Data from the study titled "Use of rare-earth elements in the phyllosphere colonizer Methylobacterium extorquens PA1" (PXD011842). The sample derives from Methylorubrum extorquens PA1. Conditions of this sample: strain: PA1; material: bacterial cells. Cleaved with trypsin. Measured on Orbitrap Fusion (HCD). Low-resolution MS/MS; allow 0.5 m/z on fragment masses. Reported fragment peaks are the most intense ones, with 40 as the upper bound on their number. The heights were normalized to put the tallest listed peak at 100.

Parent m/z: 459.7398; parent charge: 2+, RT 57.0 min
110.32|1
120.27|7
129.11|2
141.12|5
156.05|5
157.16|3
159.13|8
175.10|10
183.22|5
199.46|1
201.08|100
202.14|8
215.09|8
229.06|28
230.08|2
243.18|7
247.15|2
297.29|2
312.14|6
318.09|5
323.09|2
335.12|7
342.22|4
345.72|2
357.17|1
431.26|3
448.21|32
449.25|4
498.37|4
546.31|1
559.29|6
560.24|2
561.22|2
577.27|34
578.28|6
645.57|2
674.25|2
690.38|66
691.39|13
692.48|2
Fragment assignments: y1 = 175.10, a2 = 201.08, b2 = 229.06, y2-NH3 = 318.09, y2 = 335.12, b3 = 342.22, y5++ = 345.72, y3-NH3 = 431.26, y3 = 448.21, y3 isotope = 449.25, y4-H2O = 559.29, y4 = 577.27, y4 isotope = 578.28, y5 = 690.38, y5 isotope = 691.39
Best match: DILELC[Carbamidomethyl]R
Reliability: almost certain, 99%
Monoisotopic mass: 917.4641 Da; Intensity explained: 78%; Cleavages seen: 5 of 6; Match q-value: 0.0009; Neutral mass: 917.465 Da; Order not shown by the fragments: D1-I2